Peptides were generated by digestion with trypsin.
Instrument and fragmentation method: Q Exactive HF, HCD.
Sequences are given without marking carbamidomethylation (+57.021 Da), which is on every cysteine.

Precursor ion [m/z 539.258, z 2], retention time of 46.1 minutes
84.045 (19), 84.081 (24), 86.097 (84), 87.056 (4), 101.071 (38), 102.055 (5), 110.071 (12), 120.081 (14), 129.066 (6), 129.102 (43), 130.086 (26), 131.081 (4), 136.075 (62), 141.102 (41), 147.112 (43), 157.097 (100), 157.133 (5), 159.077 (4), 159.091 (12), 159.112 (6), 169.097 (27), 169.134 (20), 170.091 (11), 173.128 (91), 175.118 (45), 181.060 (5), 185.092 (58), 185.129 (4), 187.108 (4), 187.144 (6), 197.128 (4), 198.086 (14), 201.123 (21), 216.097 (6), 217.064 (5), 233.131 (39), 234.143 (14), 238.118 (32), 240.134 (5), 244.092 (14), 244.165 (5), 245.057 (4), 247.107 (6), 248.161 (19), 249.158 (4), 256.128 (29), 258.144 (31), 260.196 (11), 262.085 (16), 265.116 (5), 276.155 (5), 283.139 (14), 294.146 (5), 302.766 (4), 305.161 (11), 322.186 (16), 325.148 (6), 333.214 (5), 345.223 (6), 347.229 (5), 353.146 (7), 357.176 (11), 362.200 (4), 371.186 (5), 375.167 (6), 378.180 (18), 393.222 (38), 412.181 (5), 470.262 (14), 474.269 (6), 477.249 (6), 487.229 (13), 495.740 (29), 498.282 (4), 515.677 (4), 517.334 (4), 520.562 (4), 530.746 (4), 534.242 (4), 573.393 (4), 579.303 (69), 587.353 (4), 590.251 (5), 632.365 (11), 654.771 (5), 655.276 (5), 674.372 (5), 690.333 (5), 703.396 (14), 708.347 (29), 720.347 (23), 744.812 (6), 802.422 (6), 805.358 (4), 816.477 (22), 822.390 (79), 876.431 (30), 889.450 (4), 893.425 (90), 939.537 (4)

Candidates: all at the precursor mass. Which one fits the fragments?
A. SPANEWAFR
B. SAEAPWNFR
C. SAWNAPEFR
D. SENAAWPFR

The answer is SPANEWAFR, option A. Matched b and y ions: 10 for A, 4 for B, 4 for C and 3 for D.

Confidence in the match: 99%
Ions assigned: {"84.045": "E-H2O immonium", "87.056": "N immonium", "102.055": "E immonium", "120.081": "F immonium", "157.097": "a2", "159.091": "W immonium", "175.118": "y1", "185.092": "b2", "238.118": "b3-H2O", "256.128": "b3", "283.139": "internal PAN", "305.161": "y2-NH3", "322.186": "y2", "353.146": "b4-NH3", "393.222": "y3", "412.181": "internal PANE", "487.229": "y8-NH3++", "495.740": "y8++", "530.746": "prec-NH3++", "579.303": "y4", "690.333": "y5-H2O", "708.347": "y5", "805.358": "y6-NH3", "822.390": "y6", "893.425": "y7"}